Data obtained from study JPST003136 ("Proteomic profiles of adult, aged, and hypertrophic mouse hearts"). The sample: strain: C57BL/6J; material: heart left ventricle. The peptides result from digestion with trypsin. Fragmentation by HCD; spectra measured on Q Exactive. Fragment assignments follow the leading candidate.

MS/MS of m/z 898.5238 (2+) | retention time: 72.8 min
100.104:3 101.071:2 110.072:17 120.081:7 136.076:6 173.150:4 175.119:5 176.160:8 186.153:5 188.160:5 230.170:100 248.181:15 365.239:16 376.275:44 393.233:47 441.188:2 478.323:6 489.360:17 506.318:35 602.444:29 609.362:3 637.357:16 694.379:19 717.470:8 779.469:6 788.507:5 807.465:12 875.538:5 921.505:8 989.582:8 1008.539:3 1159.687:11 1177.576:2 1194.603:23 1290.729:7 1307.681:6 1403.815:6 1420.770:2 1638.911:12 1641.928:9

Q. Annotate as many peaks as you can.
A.
136.08	imm. Y
230.17	tag ion
365.24	a(1)
376.28	y(1)
393.23	b(1)
478.32	a(2)
489.36	y(2)
506.32	b(2)
602.44	y(3)
609.36	a(3)
637.36	b(3)
694.38	b(4)
717.47	y(4)
779.47	a(5)
788.51	y(5)
807.47	b(5)
875.54	y(6)
921.51	b(6)
989.58	y(7)
1008.54	b(7)
1159.69	y(9)
1177.58	b(9)-NH3
1194.60	b(9)
1290.73	y(10)
1307.68	b(10)
1403.82	y(11)
1420.77	b(11)

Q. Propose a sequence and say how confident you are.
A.
1. (+229.16)-YLMGLNSADLLK(+229.16): near certain

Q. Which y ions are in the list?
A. y1, y2, y3, y4, y5, y6, y7, y9, y10 and y11.

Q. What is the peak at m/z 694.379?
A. m/z 694.379 is due to b(4), that is, the first 4 residues (YLMG), charge 1+.

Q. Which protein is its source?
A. Myosin-6 (Myh6, Q02566), residues 387 to 398; it is shared, with other genes numbering 1.

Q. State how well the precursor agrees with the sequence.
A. Calc. m/z 898.5232, error +0.6 ppm.